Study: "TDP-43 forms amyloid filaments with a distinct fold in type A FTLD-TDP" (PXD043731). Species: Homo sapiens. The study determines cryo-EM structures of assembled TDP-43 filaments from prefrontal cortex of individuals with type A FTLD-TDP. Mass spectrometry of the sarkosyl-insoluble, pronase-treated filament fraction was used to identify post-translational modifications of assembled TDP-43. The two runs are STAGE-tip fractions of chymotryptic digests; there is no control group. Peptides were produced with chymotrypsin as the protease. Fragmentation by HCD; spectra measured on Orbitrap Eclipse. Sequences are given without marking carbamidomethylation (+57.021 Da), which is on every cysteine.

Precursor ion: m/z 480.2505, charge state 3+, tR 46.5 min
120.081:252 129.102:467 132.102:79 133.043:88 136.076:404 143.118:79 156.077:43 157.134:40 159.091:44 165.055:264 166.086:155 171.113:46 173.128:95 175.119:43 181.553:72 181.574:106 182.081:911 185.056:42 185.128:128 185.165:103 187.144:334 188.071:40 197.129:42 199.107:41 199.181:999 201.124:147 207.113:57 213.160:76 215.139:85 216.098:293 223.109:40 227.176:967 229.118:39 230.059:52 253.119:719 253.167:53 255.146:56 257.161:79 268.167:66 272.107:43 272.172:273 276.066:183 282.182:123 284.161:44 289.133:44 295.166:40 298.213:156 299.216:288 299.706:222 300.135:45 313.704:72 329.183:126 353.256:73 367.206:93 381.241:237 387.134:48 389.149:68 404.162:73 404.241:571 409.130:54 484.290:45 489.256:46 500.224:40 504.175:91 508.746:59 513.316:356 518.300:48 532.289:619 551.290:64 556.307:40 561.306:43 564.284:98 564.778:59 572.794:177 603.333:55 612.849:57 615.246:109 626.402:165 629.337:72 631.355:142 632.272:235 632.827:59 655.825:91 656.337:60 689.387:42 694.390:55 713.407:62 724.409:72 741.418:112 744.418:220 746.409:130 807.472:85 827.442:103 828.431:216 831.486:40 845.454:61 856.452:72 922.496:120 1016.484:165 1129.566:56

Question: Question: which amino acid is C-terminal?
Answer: Tyrosine (Y).

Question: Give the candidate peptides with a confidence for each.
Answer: KCDIDIRKDLY
ID confidence: 99%
Not ruled out: none close

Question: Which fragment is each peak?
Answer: 133.043 (immonium C(cam)), 136.076 (immonium Y), 182.081 (y1), 272.107 (b2-NH3), 289.133 (b2), 295.166 (y2), 387.134 (b3-NH3), 389.149 (int(CDI)), 404.162 (b3), 404.241 (y6 2+), 504.175 (int(CDID)), 513.316 (int(DIRK)), 518.300 (y8 2+), 564.284 (b9-NH3 2+), 572.794 (b9 2+), 615.246 (b5-NH3), 629.337 (b10 2+), 632.272 (b5), 655.825 (y10 2+), 694.390 (y5), 807.472 (y6), 922.496 (y7)

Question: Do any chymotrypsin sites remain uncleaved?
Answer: Yes, 1; the enzyme did not cut after L10.

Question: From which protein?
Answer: Actin, alpha skeletal muscle (ACTA1, P68133), residues 286 to 296 (not unique: other genes encoding it, 3).